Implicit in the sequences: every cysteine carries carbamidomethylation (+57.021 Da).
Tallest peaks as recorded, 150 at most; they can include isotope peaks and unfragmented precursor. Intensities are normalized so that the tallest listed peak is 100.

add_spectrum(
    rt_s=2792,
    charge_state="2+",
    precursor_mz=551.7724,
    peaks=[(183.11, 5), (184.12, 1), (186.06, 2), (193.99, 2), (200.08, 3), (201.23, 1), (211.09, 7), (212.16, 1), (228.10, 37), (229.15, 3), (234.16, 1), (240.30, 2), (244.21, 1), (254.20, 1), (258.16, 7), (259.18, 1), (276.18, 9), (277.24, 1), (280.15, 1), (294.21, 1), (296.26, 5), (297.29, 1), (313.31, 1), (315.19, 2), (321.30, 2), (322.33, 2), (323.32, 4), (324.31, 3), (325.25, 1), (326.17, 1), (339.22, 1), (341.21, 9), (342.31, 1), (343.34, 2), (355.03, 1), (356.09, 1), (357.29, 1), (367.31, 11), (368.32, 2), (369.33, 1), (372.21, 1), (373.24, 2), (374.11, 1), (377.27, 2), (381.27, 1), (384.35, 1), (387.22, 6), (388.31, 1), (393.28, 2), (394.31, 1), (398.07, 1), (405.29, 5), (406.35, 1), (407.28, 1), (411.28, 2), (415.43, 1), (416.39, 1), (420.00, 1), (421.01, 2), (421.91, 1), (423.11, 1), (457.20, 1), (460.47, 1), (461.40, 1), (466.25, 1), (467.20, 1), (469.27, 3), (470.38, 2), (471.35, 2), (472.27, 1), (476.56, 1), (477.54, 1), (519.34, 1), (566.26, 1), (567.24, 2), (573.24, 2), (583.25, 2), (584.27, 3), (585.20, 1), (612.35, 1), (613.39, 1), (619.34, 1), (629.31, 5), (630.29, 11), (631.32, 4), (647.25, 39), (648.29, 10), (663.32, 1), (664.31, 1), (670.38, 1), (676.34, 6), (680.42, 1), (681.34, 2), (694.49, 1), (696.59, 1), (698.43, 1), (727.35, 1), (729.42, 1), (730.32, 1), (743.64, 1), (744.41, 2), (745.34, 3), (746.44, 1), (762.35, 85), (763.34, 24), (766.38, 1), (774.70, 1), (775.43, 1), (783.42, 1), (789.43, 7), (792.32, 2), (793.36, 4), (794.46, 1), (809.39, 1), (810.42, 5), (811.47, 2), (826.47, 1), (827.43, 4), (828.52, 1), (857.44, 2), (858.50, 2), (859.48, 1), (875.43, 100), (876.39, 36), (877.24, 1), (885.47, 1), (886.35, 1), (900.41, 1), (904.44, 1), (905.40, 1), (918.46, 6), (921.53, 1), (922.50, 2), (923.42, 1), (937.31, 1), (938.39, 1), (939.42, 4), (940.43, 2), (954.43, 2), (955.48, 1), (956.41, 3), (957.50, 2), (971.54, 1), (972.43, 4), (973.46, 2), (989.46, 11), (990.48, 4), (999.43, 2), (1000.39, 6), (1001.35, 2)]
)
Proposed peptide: LNLDQNEEK
Certainty: 99%
Modifications: none
Elemental formula: C45H75N13O19
Backbone bonds with an ion: 8 of 8
Stretches of unproven order: none
Ions assigned:
y7+	875.43
y6+	762.35
y5+	647.25
b2+	228.10
y7+ iso1	876.39
y6+ iso1	763.34
y8+	989.46
y5-NH3+	630.29
y5+ iso1	648.29
y2+	276.18
b3+	341.21
y2-H2O+	258.16
b2-NH3+	211.09
y3-H2O+	387.22
y3+	405.29
b7-NH3+	810.42
y5-H2O+	629.31
y8-NH3+	972.43
b8-NH3+	939.42
y8+ iso1	990.48
b7+	827.43
b3-H2O+	323.32
y5-NH3+ iso1	631.32
a2+	200.08
b8+	956.41
y6-NH3+	745.34
b5+	584.27
b5-NH3+	567.24
b8+ iso1	957.50
b8-NH3+ iso1	940.43
y8-NH3+ iso1	973.46
b7-NH3+ iso1	811.47
b7+ iso1	828.52
y3+ iso1	406.35
b5+ iso1	585.20
y3-H2O+ iso1	388.31
y6-NH3+ iso1	746.44

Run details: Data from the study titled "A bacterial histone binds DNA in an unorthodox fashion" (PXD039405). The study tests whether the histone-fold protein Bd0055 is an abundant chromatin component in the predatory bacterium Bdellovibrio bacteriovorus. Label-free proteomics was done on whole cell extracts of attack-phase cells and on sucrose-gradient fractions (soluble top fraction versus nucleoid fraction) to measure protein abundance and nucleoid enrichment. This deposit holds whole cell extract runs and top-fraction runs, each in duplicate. Sample details: organism: Bdellovibrio bacteriovorus; material: cells; extract: sucrose gradient top fraction (soluble cytosolic proteins); method: LTQ Orbitrap Velos, CID, 120 min stepped gradient. Protease: trypsin. The data were collected using CID fragmentation. Fragment tolerance: 0.5 m/z.